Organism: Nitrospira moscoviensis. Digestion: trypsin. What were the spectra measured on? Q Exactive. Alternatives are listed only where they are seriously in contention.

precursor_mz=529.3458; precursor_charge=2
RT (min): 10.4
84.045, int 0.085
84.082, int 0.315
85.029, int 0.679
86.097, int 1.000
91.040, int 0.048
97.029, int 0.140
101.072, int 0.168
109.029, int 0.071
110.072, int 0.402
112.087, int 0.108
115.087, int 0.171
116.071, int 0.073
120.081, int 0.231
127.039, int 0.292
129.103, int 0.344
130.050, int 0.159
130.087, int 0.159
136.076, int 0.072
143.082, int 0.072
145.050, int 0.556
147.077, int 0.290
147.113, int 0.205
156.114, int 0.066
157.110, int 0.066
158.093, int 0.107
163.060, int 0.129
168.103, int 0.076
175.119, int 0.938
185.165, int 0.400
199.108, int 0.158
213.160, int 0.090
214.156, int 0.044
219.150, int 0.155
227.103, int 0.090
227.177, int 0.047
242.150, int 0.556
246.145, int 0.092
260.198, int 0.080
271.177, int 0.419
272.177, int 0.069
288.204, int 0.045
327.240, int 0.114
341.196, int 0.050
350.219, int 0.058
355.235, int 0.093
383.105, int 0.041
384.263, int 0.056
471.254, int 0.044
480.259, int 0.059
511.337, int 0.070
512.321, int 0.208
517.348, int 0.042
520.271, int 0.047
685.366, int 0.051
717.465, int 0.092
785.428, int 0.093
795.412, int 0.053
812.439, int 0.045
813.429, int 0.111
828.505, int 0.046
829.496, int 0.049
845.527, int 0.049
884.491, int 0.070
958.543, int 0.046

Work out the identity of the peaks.
mz,ion
84.05,immonium Q-NH3
84.08,immonium K-NH3
86.10,immonium L/I
101.07,immonium Q
112.09,immonium R-NH3
129.10,y_1-H2O
130.09,y_1-NH3
147.11,y_1
185.17,a_2
213.16,b_2
517.35,y_4
717.47,y_6
828.51,y_7-NH3
845.53,y_7

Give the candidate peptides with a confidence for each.
- VLQTVITRK, 90%

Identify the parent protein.
BFN domain-containing protein (NITMOv2_3708, A0A0K2GGL2), residues 102 to 110.

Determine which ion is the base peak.
mz=86.097; ion=immonium L/I; description=the immonium ion of leucine or isoleucine